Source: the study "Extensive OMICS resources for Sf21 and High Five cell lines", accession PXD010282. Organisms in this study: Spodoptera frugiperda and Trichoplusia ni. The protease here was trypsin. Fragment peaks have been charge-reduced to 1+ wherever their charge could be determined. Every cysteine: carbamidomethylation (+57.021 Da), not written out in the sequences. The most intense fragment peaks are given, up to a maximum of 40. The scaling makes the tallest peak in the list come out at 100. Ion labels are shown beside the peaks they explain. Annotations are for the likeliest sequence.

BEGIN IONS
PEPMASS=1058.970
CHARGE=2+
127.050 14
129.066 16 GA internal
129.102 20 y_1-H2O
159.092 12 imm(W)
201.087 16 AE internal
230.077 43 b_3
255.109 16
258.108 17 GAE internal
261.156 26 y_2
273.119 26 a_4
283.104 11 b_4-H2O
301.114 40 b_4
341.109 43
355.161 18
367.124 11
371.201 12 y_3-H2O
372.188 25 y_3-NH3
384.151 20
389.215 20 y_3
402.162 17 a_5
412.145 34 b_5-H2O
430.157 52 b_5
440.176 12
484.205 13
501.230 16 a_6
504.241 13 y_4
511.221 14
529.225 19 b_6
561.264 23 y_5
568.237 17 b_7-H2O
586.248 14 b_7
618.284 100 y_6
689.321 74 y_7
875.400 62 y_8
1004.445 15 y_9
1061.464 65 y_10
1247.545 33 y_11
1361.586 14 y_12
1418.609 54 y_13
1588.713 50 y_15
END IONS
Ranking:
1) N[Deamidated]GGAEVGLGNWGEWAGGDQNK (prob. 98%)
Monoisotopic mass: 2115.9246 Da | Matched intensity: 86% | Bond coverage: 17 of 20 | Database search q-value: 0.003 | Protein: Glucosidase 2 subunit beta (LOC118269710, A0A2H1VSG9)